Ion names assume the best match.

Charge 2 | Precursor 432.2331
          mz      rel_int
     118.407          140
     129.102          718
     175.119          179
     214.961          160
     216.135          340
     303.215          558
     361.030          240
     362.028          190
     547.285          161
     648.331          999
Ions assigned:
mz,ion
175.12,y1
303.22,y2
547.29,y4
648.33,y5
216.14,b2
ID: SKTEDKR
Certainty: firm
PTMs: none
Calculated monoisotopic mass: 862.4508 Da
Species: Cellulophaga lytica
Measured neutral mass: 862.452 Da
Residues the ladder does not order: S1-K2, E4-D5

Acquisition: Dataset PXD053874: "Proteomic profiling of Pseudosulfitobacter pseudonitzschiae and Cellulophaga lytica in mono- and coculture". The study covers Cellulophaga lytica and Pseudosulfitobacter pseudonitzschiae. Conditions of this sample: material: cells from agar colonies; medium: RMAR agar (1.2% agar). The proteins had been digested by trypsin. Spectra were acquired by HCD fragmentation; the instrument was Orbitrap Exploris 480.